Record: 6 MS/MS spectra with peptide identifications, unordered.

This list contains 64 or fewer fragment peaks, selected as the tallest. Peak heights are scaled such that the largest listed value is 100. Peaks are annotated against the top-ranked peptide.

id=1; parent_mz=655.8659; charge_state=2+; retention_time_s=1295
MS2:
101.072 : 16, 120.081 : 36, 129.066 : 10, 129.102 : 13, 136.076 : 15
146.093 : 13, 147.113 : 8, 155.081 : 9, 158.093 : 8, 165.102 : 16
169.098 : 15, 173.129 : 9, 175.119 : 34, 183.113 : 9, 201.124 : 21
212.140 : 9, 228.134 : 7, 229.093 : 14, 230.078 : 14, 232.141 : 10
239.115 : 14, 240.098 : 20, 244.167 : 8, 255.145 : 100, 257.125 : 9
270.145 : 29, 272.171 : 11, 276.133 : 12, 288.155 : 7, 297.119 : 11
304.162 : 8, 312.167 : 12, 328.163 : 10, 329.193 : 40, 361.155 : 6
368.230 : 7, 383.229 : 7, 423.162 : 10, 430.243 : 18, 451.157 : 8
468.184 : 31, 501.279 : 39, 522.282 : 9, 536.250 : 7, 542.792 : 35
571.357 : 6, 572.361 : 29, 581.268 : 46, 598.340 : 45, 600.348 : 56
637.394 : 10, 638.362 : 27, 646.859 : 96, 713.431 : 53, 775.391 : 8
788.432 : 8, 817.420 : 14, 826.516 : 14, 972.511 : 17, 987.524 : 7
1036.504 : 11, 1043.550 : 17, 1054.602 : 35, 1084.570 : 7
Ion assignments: 175.12 [y1], 232.14 [y2], 329.19 [y3], 430.24 [y4], 501.28 [y5], 600.35 [y6], 713.43 [y7], 826.52 [y8], 1054.60 [y11], 257.13 [b2], 158.09 [y1-NH3], 312.17 [y3-NH3], 239.12 [b2-H2O], 240.10 [b2-NH3], 297.12 [b3-NH3], 468.18 [b5-NH3], 581.27 [b6-NH3], 101.07 [a1], 646.86 [parent-H2O^2], 155.08 [int(PG)], 228.13 [int(NI)], 229.09 [int(GGN)], 270.15 [int(ATP)]
Assignment: QQGGNIIVATPGR
Conf.: confident, 99%
Elemental formula: C55H95N19O18 | Organism: Homo sapiens

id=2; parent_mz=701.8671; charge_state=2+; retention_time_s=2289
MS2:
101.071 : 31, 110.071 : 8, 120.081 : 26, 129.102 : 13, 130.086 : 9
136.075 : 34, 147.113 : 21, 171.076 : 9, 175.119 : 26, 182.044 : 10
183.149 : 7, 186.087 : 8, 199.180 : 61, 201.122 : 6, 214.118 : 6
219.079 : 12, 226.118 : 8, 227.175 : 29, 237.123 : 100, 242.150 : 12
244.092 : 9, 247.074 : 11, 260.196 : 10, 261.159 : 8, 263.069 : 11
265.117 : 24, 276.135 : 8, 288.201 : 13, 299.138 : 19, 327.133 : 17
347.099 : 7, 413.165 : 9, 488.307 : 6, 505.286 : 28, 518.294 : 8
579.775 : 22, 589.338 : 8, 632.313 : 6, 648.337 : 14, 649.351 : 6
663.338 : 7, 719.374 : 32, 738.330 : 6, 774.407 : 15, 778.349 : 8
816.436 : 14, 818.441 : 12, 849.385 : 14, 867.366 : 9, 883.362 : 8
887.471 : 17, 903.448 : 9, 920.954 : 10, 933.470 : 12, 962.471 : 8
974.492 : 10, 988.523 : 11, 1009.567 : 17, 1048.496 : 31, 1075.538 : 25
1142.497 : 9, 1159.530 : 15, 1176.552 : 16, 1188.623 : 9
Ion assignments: 147.11 [y1], 260.20 [y2], 488.31 [y4], 648.34 [y5], 719.37 [y6], 818.44 [y7], 933.47 [y8], 1048.50 [y9], 1176.55 [y10], 227.18 [b2], 129.10 [y1-H2O], 130.09 [y1-NH3], 1159.53 [y10-NH3], 579.78 [y10-H2O^2], 199.18 [a2], 347.10 [int(AC[Carbamidomethyl]D)], 101.07 [imm Q]
Assignment: ILQDDVAC[Carbamidomethyl]DIIK
Conf.: confident, 99%
Elemental formula: C60H103N15O21S | Organism: Homo sapiens

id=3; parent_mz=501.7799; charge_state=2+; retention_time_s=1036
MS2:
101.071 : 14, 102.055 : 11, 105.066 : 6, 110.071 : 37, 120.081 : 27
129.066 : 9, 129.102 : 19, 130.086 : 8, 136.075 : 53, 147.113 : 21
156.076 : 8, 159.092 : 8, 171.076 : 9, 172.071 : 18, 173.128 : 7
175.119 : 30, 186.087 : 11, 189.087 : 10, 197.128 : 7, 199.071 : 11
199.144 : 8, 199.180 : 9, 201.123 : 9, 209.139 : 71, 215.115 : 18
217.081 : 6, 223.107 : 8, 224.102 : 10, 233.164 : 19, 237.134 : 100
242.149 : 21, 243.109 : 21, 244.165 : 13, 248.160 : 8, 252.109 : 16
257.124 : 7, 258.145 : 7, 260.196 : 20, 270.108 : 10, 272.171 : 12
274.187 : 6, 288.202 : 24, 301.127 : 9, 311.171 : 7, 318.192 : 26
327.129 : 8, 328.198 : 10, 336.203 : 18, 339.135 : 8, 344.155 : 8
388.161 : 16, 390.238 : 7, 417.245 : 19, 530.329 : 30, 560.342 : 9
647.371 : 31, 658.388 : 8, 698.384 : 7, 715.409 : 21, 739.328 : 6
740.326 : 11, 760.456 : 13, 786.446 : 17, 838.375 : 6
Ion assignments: 147.11 [y1], 248.16 [y2], 390.24 [y4], 560.34 [y6], 647.37 [y7], 760.46 [y8], 172.07 [b3], 243.11 [b4], 129.10 [y1-H2O], 130.09 [y1-NH3], 215.12 [a4]
Assignment: GGGALSAVAATK
Conf.: fairly confident, 90%
Elemental formula: C42H75N13O15 | Organism: Homo sapiens

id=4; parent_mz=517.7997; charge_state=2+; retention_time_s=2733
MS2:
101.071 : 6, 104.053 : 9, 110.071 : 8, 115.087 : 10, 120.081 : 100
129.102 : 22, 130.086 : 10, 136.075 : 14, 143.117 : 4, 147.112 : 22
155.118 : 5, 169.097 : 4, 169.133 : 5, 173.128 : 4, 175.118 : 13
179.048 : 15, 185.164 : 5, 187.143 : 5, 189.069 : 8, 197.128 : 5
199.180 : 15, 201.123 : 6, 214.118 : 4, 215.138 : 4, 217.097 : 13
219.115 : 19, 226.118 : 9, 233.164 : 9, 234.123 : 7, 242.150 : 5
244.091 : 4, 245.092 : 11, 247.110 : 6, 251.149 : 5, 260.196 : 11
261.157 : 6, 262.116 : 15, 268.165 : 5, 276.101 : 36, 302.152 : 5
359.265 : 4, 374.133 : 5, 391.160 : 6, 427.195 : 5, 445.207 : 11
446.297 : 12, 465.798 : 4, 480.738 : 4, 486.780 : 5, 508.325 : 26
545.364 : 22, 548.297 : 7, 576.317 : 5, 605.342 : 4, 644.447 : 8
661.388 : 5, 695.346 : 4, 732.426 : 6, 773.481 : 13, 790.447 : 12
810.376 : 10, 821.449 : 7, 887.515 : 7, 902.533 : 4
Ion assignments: 147.11 [y1], 260.20 [y2], 359.27 [y3], 446.30 [y4], 545.36 [y5], 773.48 [y7], 887.52 [y8], 262.12 [b2], 391.16 [b3], 129.10 [y1-H2O], 130.09 [y1-NH3], 215.14 [y4-NH3^2], 245.09 [b2-NH3], 374.13 [b3-NH3], 234.12 [a2], 120.08 [imm F]
Assignment: FNEVVSVLK
Conf.: confident, 99%
Elemental formula: C48H79N11O14 | Organism: Homo sapiens

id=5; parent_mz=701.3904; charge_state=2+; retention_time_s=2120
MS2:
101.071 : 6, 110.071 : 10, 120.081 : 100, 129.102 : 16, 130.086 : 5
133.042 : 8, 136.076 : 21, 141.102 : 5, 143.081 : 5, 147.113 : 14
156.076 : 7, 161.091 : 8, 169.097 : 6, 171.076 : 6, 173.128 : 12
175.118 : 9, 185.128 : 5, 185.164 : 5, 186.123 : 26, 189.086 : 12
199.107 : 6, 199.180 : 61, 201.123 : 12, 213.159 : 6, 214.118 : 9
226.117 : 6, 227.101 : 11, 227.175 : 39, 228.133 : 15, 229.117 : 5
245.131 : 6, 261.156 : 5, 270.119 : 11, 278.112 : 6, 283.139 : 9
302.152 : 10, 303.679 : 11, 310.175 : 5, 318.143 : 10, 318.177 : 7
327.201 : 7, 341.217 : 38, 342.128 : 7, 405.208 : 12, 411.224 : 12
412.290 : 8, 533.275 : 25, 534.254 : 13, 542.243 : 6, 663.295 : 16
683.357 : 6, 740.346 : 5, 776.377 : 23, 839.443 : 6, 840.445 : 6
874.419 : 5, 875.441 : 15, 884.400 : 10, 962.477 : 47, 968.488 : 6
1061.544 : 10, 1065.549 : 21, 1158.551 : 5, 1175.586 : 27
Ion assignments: 147.11 [y1], 261.16 [y2], 318.18 [y3], 405.21 [y4], 534.25 [y5], 663.30 [y6], 776.38 [y7], 875.44 [y8], 962.48 [y9], 1061.54 [y10], 1175.59 [y11], 227.18 [b2], 341.22 [b3], 129.10 [y1-H2O], 130.09 [y1-NH3], 1158.55 [y11-NH3], 199.18 [a2], 327.20 [int(LNV)]
Assignment: ILNVSVIEESGNK
Conf.: fairly confident, 90%
Elemental formula: C60H104N16O22 | Organism: Homo sapiens

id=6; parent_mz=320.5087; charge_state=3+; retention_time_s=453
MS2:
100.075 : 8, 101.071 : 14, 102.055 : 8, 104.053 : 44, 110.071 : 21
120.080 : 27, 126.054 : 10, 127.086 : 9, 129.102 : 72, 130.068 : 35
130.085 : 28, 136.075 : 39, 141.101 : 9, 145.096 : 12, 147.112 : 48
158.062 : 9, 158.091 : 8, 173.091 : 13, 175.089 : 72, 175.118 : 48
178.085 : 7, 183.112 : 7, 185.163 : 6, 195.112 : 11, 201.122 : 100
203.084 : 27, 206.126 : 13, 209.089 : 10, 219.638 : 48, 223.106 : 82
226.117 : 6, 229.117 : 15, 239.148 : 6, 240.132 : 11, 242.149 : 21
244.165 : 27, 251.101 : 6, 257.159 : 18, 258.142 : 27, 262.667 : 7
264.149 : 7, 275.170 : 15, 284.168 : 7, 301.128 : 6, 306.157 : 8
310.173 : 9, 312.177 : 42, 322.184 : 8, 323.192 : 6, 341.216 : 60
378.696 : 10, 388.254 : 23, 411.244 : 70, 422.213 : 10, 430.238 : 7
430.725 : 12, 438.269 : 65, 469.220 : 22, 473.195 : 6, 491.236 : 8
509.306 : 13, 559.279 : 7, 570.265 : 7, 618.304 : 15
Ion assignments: 147.11 [y1], 275.17 [y2], 388.25 [y3], 618.30 [y5], 430.73 [y7^2], 129.10 [y1-H2O], 130.09 [y1-NH3], 257.16 [y2-H2O], 258.14 [y2-NH3], 422.21 [y7-NH3^2], 101.07 [imm Q]
Assignment: VNKDDIQK
Conf.: fairly confident, 90%
Elemental formula: C40H70N12O15

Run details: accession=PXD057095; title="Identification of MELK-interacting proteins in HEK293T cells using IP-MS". The sample is from Homo sapiens. Sample conditions: strain: HEK293T; material: cell lysate; extract: anti-FLAG immunoprecipitate, 3×FLAG peptide eluate; time: 48 h after transfection. The proteins had been digested by trypsin. Tandem mass spectra were obtained on Q Exactive HF by means of HCD fragmentation.